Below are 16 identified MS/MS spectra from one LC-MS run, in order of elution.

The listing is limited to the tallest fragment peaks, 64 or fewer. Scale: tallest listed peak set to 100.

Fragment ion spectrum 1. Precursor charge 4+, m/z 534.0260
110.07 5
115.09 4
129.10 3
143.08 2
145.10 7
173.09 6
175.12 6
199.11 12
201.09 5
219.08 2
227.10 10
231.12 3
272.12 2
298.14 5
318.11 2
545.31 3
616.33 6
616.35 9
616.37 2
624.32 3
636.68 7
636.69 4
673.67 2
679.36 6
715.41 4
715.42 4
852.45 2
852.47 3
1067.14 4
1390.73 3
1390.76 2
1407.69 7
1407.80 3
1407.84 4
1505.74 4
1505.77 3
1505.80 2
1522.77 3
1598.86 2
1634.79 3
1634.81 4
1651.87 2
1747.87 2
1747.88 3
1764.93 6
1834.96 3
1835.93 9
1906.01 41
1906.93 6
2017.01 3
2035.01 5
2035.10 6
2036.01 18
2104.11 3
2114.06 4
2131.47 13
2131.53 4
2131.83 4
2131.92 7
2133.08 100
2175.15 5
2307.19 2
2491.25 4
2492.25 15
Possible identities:
1. PEAALEDNLARIRENHER (90%)
PTMs: none
Formula: C88H145N31O31
Precursor error: +1.2 ppm
Explained intensity: 21%
Species: Homo sapiens
Identified fragments:
Imm-H	110.07
y1	175.12
a2	199.11
b2	227.10
internal EAA	272.12
b3	298.14
y17 3+	679.36
y11-NH3	1390.73
y12-NH3	1505.74
y12	1522.77
y13-NH3	1634.79
y14-NH3	1747.88
y14	1764.93
y15	1835.93
y17	2036.01

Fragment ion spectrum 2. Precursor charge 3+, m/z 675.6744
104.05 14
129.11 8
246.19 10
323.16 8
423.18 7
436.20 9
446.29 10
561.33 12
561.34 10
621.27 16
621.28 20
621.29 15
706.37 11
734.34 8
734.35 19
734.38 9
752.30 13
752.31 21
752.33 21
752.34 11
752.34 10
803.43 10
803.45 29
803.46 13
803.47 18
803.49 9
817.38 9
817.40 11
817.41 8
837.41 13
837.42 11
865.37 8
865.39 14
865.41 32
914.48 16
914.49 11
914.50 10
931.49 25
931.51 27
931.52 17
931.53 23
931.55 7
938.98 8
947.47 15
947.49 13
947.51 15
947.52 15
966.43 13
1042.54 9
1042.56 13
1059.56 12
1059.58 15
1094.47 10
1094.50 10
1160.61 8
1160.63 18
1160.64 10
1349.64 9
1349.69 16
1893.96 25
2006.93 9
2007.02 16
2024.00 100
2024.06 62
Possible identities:
1. M(ox)PGQHGQITQQELDTVVK (85%)
2. MP(ox)GQHGQITQQELDTVVK (5%)
PTMs: oxidation on M1
Formula: C85H141N25O30S
Precursor error: +0.8 ppm
Explained intensity: 21%
Species: Homo sapiens
Identified fragments (top candidate):
Imm-M	104.05
y2	246.19
y4	446.29
y5	561.33
b7	752.31
y7	803.45
a8	837.41
b8	865.39
y8-NH3	914.49
y8	931.51
b9	966.43
y9-NH3	1042.54
y9	1059.56
b10	1094.50
y10	1160.61

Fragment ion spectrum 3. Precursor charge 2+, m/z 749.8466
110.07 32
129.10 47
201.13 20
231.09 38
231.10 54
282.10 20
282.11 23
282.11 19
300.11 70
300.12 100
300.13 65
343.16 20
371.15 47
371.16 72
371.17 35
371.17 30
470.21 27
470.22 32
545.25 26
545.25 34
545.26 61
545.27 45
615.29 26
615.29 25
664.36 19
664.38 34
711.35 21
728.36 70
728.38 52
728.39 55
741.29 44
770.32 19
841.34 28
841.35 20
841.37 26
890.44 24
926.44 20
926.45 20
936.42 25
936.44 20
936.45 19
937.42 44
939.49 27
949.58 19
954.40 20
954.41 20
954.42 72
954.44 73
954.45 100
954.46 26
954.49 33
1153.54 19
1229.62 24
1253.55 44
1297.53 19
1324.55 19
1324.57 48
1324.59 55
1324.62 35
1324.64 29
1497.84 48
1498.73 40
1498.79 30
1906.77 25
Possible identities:
1. (pyro)-QDPKM(ox)NGALPSDAVG (90%)
PTMs: cyclisation to pyroglutamate on the N-terminus and oxidation on M5
Formula: C62H99N17O24S
Precursor error: +1.1 ppm
Explained intensity: 17%
Species: Homo sapiens
Identified fragments:
y4-H2O	343.16
y6	545.26
b7	770.32
b8	841.35
b9-CH4SO	890.44
a9	926.44
b9-H2O	936.42
b9-NH3	937.42
b9	954.44
b12	1253.55
b13	1324.59

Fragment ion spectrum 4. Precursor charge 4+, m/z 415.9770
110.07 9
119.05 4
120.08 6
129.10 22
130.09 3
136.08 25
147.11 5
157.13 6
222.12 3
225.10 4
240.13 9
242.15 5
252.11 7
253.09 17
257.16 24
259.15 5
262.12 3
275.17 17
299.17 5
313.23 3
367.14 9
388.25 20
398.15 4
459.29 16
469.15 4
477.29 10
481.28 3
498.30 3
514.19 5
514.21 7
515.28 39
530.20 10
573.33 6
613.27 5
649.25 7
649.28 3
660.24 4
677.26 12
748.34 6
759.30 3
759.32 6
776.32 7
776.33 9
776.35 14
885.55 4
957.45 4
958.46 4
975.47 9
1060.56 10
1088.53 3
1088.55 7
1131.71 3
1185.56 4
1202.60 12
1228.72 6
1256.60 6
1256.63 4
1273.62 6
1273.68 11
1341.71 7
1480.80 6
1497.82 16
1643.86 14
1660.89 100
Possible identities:
1. YDHNFVKAINAIQK (99%)
PTMs: none
Formula: C76H117N21O21
Precursor error: +3.4 ppm
Explained intensity: 44%
Species: Homo sapiens
Identified fragments:
Imm-H	110.07
Imm-F	120.08
y1-NH3	130.09
Imm-Y	136.08
y1	147.11
y2-H2O	257.16
y2	275.17
internal AIN	299.17
internal DHN	367.14
y3	388.25
b3-H2O	398.15
y4	459.29
b4	530.20
y5	573.33
b5-NH3	660.24
b5	677.26
a6	748.34
b6-NH3	759.32
b6	776.33
y8	885.55
b8-H2O	957.45
b8	975.47
b9	1088.55
b10-NH3	1185.56
b10	1202.60
y11-NH3	1228.72
b11-NH3	1256.60
b11	1273.62
y13-NH3	1480.80
y13	1497.82

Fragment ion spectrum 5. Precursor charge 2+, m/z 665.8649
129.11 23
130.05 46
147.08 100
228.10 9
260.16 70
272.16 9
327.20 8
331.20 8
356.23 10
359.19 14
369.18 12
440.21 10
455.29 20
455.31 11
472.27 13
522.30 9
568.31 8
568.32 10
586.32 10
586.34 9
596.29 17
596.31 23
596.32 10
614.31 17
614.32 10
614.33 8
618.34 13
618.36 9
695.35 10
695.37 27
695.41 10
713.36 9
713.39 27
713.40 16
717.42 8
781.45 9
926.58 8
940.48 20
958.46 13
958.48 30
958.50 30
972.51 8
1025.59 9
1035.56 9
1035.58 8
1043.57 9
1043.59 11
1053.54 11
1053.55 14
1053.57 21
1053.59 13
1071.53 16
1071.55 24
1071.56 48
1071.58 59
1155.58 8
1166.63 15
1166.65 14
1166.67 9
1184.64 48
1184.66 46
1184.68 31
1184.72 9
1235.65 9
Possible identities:
1. EEKAGVVSTGLIQ (90%)
PTMs: none
Formula: C57H99N15O21
Precursor error: +0.9 ppm
Explained intensity: 48%
Identified fragments:
y1-NH3	130.05
y1	147.08
y2	260.16
internal TGL	272.16
internal KAGV	356.23
a3	359.19
b3-H2O	369.18
b4-H2O	440.21
a6	586.32
b6-H2O	596.31
b6	614.32
y6	618.34
b7-H2O	695.37
b7	713.39
y7	717.42
b10-H2O	940.48
b10	958.48
a11	1043.57
b11-H2O	1053.55
b11	1071.56
b12-H2O	1166.65
b12	1184.66

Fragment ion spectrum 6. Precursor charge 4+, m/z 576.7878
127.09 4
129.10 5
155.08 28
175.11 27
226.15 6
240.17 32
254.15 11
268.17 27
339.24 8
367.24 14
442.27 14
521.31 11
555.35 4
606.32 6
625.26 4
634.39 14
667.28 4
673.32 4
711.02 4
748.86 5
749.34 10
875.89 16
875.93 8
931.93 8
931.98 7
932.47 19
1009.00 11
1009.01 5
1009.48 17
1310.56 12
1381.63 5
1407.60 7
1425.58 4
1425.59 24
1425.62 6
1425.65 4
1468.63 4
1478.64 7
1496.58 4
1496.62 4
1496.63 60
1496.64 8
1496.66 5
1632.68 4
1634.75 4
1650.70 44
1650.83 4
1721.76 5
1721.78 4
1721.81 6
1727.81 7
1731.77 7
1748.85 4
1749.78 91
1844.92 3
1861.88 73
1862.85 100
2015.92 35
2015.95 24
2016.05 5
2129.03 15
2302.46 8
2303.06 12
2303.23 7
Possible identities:
1. DGGGSHRKEGEEADAPGVIPGIVG (90%)
PTMs: none
Formula: C96H154N30O36
Precursor error: +3.4 ppm
Explained intensity: 52%
Species: Homo sapiens
Identified fragments:
internal PG	155.08
y2	175.11
internal PGV	254.15
internal IPG	268.17
y5	442.27
internal PGVIPG	521.31
y6	555.35
b7	667.28
b19 2+	931.93
b13	1310.56
b14-H2O	1407.60
b14	1425.59
a15	1468.63
b15-H2O	1478.64
b15	1496.63
b17-H2O	1632.68
b17	1650.70
a18	1721.78
b18-H2O	1731.77
b18	1749.78
b19	1862.85

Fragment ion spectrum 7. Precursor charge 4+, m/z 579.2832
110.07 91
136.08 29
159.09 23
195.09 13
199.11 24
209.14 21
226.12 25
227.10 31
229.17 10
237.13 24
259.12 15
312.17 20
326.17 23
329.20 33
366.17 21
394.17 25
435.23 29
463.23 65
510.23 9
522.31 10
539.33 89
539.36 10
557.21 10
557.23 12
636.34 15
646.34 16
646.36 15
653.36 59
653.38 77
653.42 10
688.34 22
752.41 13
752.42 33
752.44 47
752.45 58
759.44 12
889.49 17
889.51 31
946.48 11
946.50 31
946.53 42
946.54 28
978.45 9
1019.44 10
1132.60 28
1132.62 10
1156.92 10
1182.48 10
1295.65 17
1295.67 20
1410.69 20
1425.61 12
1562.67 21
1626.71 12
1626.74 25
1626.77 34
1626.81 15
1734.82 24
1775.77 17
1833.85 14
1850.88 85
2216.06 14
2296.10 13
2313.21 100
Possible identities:
1. PEVHPQSEDYWGHVNPIGPR (99%)
PTMs: none
Formula: C104H148N30O31
Precursor error: +4.8 ppm
Explained intensity: 52%
Species: Homo sapiens
Identified fragments:
Imm-H	110.07
Imm-Y	136.08
Imm-W	159.09
internal GH	195.09
a2	199.11
internal PQ	226.12
b2	227.10
y3-NH3	312.17
b3	326.17
y3	329.20
b4	463.23
b9 2+	510.23
y5-NH3	522.31
y5	539.33
y6-NH3	636.34
y6	653.38
b6	688.34
y7	752.44
y8	889.51
y9	946.53
b9	1019.44
y10	1132.60
y11	1295.67
y12	1410.69
b12	1425.61
b13	1562.67
y14	1626.77
b15	1775.77
y16-H2O	1833.85

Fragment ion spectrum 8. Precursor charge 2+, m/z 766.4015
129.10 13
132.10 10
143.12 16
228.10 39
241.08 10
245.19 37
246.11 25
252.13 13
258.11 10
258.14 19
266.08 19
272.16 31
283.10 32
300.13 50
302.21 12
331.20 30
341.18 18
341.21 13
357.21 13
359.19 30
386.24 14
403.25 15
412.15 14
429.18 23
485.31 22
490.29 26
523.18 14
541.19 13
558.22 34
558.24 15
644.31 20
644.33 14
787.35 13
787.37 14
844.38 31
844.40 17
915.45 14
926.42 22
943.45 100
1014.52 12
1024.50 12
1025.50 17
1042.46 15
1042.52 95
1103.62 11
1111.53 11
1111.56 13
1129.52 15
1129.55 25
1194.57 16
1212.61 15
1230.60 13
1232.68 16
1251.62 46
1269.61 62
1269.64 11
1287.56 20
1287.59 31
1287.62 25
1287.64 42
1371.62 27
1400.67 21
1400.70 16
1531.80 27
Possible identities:
1. NSQEEKAGVVSTGLI (99%)
PTMs: none
Formula: C64H110N18O25
Precursor error: -0.3 ppm
Explained intensity: 49%
Species: Homo sapiens
Identified fragments:
y1	132.10
internal STG-H2O	228.10
y2	245.19
internal STG	246.11
internal TGL	272.16
y3	302.21
internal STGL	359.19
y4	403.25
y5	490.29
b13 2+	644.31
b7	787.35
b8	844.38
a9	915.45
b9-NH3	926.42
b9	943.45
b10-H2O	1024.50
b10-NH3	1025.50
b10	1042.52
b11-H2O	1111.53
b11	1129.55
b12	1230.60
b13-H2O	1269.61
b13	1287.62
b14	1400.70
precursor	1531.80

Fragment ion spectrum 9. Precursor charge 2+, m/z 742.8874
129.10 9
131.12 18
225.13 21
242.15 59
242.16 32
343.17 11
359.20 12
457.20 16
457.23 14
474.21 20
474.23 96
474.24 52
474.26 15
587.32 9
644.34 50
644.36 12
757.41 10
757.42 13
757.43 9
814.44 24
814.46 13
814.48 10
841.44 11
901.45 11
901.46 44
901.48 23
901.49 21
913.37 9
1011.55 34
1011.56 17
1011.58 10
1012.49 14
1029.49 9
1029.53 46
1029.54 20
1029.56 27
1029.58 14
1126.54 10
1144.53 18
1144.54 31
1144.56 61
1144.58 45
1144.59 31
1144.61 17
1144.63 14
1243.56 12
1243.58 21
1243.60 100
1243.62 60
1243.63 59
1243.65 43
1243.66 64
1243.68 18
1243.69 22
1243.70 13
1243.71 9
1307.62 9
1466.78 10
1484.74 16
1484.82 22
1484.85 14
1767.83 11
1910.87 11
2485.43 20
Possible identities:
1. IQVDQSGLGLPSRD (99%)
PTMs: none
Formula: C62H105N19O23
Precursor error: -1.9 ppm
Explained intensity: 34%
Species: Homo sapiens
Identified fragments:
b2-NH3	225.13
b2	242.15
y4-NH3	457.20
y4	474.23
y5	587.32
y6	644.34
y7	757.42
y8	814.44
b8	841.44
y9	901.48
b10	1011.55
y10-NH3	1012.49
y10	1029.53
y11-H2O	1126.54
y11	1144.56
y12	1243.62

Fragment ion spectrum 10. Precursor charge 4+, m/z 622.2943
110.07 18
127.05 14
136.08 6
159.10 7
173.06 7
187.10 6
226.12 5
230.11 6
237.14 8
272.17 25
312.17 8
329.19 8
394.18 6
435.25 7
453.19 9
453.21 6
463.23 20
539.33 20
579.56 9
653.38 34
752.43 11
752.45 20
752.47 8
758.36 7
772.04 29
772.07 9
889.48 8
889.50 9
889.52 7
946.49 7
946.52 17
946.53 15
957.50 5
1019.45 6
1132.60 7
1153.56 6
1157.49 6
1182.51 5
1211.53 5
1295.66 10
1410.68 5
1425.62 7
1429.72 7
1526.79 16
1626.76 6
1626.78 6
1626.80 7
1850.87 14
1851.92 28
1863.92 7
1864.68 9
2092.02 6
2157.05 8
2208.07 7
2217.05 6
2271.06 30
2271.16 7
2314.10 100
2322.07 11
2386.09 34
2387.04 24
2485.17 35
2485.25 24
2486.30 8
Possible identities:
1. GDPEVHPQSEDYWGHVNPIGPR (99%)
PTMs: none
Formula: C110H156N32O35
Precursor error: +2.8 ppm
Explained intensity: 43%
Species: Homo sapiens
Identified fragments:
Imm-H	110.07
Imm-Y	136.08
b2	173.06
internal PQ	226.12
y2	272.17
y3-NH3	312.17
y3	329.19
internal PEVH	463.23
y5	539.33
y6	653.38
y7	752.45
y20 3+	772.04
y8	889.50
y9	946.52
y10	1132.60
y11	1295.66
y12	1410.68
y14	1626.76
y19	2217.05
y20	2314.10

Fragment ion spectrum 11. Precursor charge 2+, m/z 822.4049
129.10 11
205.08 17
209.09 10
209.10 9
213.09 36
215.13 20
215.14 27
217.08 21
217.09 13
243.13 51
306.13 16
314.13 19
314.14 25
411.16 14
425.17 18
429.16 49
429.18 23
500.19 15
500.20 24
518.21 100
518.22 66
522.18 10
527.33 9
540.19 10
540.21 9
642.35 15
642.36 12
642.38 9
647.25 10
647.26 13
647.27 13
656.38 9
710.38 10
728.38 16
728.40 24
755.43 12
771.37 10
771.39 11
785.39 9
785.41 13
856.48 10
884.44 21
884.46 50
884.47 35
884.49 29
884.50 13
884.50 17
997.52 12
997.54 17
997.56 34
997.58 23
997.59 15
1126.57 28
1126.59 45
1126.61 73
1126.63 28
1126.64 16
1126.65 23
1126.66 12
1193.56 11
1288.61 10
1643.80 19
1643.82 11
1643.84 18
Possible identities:
1. LEIDKEGVIEPDTDA (99%)
PTMs: none
Formula: C70H114N16O29
Precursor error: +0.9 ppm
Explained intensity: 35%
Identified fragments:
y2	205.08
a2	215.14
b2	243.13
y3	306.13
internal PDTD	429.16
y5-H2O	500.20
y5	518.21
y6	647.25
b6-H2O	710.38
b6	728.38
b7	785.41
a8	856.48
b8	884.47
b9	997.56
b10	1126.59
y12	1288.61
precursor	1643.80

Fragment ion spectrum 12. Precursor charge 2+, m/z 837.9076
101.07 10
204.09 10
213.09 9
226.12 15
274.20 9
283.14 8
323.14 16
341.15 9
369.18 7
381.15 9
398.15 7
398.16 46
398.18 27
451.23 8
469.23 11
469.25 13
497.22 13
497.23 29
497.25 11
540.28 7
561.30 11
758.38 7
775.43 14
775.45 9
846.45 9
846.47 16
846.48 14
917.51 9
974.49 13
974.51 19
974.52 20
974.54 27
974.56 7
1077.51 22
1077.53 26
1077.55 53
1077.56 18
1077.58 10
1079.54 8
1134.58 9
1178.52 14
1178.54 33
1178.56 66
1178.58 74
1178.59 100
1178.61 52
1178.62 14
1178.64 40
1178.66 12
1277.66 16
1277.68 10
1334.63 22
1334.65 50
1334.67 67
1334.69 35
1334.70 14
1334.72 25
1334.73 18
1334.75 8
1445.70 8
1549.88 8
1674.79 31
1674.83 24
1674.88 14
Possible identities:
1. DPQGVTCGAATLSAERV (99%)
PTMs: none
Formula: C68H115N21O26S
Precursor error: -2.2 ppm
Explained intensity: 27%
Species: Homo sapiens
Identified fragments:
Imm-Q	101.07
b2	213.09
b3-H2O	323.14
b4	398.16
b5	497.23
y5	561.30
y7	775.43
y8	846.47
y9	917.51
y10	974.52
y11	1077.53
y12	1178.58
y13	1277.66
y14	1334.67
y15-NH3	1445.70

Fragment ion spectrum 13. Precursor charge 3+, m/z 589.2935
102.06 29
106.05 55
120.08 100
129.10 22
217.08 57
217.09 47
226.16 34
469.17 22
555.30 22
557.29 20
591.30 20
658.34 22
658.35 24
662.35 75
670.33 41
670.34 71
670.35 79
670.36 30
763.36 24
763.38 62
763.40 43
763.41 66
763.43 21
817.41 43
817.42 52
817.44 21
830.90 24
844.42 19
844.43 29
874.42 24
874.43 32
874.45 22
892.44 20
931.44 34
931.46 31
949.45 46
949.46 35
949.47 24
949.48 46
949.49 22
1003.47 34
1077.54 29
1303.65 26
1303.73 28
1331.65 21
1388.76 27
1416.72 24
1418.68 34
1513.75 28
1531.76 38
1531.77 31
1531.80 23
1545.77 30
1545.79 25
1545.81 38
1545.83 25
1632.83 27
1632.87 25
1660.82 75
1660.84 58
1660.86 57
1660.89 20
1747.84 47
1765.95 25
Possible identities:
1. DPKSELFGETARSIES (99%)
PTMs: none
Formula: C75H120N20O29
Precursor error: +3.2 ppm
Explained intensity: 38%
Species: Homo sapiens
Identified fragments:
y1	106.05
Imm-F	120.08
y2-H2O	217.08
y5	591.30
y6	662.35
b6	670.34
y7	763.40
b7	817.41
b15 2+	830.90
y8-H2O	874.42
b8	874.43
y8	892.44
y9-H2O	931.44
y9	949.46
b9	1003.47
b12	1331.65
b13	1418.68
b14-H2O	1513.75
b14	1531.77
y15-H2O	1632.83
b15	1660.82

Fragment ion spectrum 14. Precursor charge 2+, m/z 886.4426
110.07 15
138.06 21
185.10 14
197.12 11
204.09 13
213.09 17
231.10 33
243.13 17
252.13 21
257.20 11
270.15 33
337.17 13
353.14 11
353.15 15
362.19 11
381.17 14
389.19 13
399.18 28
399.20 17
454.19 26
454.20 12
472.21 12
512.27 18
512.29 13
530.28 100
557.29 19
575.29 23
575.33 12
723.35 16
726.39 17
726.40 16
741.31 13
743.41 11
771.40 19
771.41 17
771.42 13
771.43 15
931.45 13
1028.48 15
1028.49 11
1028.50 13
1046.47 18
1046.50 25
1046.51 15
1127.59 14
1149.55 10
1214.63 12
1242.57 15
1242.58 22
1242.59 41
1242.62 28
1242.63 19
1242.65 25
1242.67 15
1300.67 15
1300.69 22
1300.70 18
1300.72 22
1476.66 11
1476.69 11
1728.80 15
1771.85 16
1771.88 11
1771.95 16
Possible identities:
1. DPGTTPPGHSVPVPATEL (90%)
PTMs: none
Formula: C78H122N20O27
Precursor error: -4.6 ppm
Explained intensity: 39%
Species: Homo sapiens
Identified fragments:
Imm-H	110.07
b2	213.09
y2-H2O	243.13
internal PPG	252.13
internal PAT	270.15
b4-H2O	353.14
y3	362.19
internal PPGH	389.19
b5-H2O	454.19
b5	472.21
y5-H2O	512.27
y5	530.28
internal PPGHSV	575.29
y7	726.40
y16-H2O 2+	771.40
b11-H2O	1028.48
b11	1046.50
a13	1214.63
b13	1242.62
y13	1300.69

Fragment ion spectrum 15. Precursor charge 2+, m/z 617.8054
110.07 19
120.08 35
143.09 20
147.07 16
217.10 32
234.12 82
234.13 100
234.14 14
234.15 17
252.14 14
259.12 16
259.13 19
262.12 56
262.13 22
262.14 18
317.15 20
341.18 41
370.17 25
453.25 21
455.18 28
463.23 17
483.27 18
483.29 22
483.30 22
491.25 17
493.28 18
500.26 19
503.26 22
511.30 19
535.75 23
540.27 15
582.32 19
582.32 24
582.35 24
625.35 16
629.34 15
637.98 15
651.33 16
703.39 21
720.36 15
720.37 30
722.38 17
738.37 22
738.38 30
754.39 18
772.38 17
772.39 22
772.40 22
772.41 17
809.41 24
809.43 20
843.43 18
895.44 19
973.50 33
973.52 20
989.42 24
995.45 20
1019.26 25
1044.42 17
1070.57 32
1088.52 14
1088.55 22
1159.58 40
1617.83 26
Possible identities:
1. NFPTAAGLASSAAG (90%)
PTMs: none
Formula: C53H83N15O19
Precursor error: -2.2 ppm
Explained intensity: 16%
Species: Homo sapiens
Identified fragments:
Imm-F	120.08
b2	262.12
b8-H2O	754.39
b8	772.40
b9	843.43
y12	973.50
b12	1088.55
b13	1159.58

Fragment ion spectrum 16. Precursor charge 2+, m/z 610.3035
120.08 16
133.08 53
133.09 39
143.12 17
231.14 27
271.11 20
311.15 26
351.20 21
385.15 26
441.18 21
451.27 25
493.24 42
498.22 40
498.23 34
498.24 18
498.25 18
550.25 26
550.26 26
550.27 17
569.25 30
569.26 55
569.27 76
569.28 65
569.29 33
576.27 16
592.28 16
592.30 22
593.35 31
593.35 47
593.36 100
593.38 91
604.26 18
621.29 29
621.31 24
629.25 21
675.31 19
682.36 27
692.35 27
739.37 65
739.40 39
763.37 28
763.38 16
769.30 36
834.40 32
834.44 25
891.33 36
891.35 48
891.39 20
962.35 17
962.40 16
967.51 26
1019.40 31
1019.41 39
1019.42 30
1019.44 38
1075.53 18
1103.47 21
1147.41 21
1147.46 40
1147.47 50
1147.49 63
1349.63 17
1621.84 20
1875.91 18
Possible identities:
1. (pyro)-QPGLNGAAAAAAGAP (90%)
PTMs: cyclisation to pyroglutamate on the N-terminus
Formula: C52H82N16O18
Precursor error: -5.6 ppm
Explained intensity: 11%
Species: Homo sapiens
Identified fragments:
b5	493.24
b6	550.26
b7-NH3	604.26
b7	621.29
b8-NH3	675.31
b8	692.35
b9	763.37
b10	834.40

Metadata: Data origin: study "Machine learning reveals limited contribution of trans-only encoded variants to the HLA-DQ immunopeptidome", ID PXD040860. The biological material was derived from Homo sapiens. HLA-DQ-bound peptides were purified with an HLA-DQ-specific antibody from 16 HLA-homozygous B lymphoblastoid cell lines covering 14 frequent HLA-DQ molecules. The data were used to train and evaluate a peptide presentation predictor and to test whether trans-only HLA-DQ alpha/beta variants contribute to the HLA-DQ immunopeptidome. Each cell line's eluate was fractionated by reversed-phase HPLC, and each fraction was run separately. HLA-DQ affinity purification with SPVL3 antibody from cell pellets, acid elution, offline C18 RP-HPLC fractionation at pH 2 (2-min fractions), with iRT peptides added; nanoLC C18 gradient, TripleTOF 5600, positive mode IDA with CID. Conditions of this sample: run type: fraction series; strain: IHW09090; material: HLA-homozygous B lymphoblastoid cells; medium: RPMI with 15% fetal bovine serum and sodium pyruvate; extract: HLA-DQ-bound peptides (SPVL3 antibody affinity eluate); fraction: RP-HPLC fraction 20. No enzymatic digestion preceded the measurement of these peptides. Analysis was carried out on TripleTOF 5600.